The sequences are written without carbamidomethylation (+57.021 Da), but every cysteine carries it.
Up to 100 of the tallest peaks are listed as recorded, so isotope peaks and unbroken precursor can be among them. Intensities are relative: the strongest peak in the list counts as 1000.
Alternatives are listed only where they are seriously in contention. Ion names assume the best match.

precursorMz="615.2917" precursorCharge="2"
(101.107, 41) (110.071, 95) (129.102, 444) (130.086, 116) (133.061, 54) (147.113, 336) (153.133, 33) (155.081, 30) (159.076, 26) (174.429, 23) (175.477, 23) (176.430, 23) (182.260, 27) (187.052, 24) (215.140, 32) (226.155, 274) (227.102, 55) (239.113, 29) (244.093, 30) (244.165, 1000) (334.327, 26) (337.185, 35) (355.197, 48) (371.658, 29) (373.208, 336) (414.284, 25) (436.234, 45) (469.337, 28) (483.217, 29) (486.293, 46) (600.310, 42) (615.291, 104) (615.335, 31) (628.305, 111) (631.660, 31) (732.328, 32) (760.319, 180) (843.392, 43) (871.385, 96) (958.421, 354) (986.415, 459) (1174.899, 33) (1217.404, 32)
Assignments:
147.113 y1
244.165 y2
373.208 y3
436.234 y8++
244.093 b2
760.319 b7
986.415 b9
129.102 y1-H2O
130.086 y1-NH3
226.155 y2-H2O
355.197 y3-H2O
371.658 b7-H2O++
732.328 a7
958.421 a9
615.291 parent++
159.076 SA internal
227.102 PE internal
101.107 Imm-K
Candidates: {"DQDSRSAPEPK": 0.95}
PTMs: none
Chemical formula: C49H80N16O21
Error: +0.4 ppm
Intensity explained: 80%
Species: Mus musculus
Residues the ladder does not order: D1-Q2, S4-A7

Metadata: Source species: Mus musculus. Sample details: treatment: germ-free. Protease for the digest: trypsin. The experiment used HCD for fragmentation.